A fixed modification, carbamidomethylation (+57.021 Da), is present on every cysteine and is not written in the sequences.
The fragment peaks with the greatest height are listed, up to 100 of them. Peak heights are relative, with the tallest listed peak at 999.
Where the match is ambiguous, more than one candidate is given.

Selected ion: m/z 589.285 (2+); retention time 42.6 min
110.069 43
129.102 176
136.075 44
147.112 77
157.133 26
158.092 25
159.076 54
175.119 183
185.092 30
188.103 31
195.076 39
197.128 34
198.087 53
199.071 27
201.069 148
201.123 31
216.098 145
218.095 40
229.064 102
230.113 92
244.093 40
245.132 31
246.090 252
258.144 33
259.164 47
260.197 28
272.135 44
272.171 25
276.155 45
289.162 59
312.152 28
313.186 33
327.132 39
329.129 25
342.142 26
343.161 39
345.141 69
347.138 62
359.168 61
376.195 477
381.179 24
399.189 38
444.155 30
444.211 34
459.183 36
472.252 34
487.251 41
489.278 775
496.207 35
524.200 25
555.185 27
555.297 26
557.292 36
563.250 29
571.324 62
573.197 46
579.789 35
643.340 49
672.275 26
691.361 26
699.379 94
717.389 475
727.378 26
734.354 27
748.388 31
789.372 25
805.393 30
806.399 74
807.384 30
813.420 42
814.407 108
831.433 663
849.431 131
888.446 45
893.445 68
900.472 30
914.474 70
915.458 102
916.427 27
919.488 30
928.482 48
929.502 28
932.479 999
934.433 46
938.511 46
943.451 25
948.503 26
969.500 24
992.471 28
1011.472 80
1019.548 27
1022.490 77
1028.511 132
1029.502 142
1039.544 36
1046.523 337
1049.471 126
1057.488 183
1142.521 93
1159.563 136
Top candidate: MNTNEVISNR 0.99
Mods: none | Elemental formula: C46H80N16O18S | Theoretical neutral mass: 1176.5557 Da | Bonds covered: 8 of 9 | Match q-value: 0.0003 | Measured neutral mass: 1176.555 Da | Peptide ends: one end was not made by the enzyme | Order not fixed by the main ion series: E5-V6
Peak identities:
m/z 158.092: y1-NH3
m/z 175.119: y1
m/z 188.103: NT-CO internal
m/z 198.087: NT-H2O internal
m/z 201.123: IS internal
m/z 216.098: NT internal
m/z 218.095: a2
m/z 229.064: b2-NH3
m/z 244.093: NE internal
m/z 246.090: b2
m/z 272.135: y2-NH3
m/z 289.162: y2
m/z 327.132: TNE-H2O internal
m/z 329.129: b3-H2O
m/z 343.161: NEV internal
m/z 345.141: TNE internal
m/z 347.138: b3
m/z 359.168: y3-NH3
m/z 376.195: y3
m/z 444.155: b4-NH3
m/z 444.211: TNEV internal
m/z 459.183: NTNE internal
m/z 472.252: y4-NH3
m/z 489.278: y4
m/z 571.324: y5-NH3
m/z 573.197: b5-NH3
m/z 699.379: y6-H2O
m/z 717.389: y6
m/z 813.420: y7-H2O
m/z 814.407: y7-NH3
m/z 831.433: y7
m/z 914.474: y8-H2O
m/z 915.458: y8-NH3
m/z 932.479: y8
m/z 1028.511: y9-H2O
m/z 1029.502: y9-NH3
m/z 1046.523: y9

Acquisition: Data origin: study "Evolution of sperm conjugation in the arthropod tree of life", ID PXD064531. Sample conditions: organism: Cuerna striata; material: spermatostyles (pooled from several males); extract: SDS-PAGE gel slice, in-gel tryptic digest; fraction: gel slice 2. For digestion, trypsin was used. Which instrument? Orbitrap Fusion Lumos.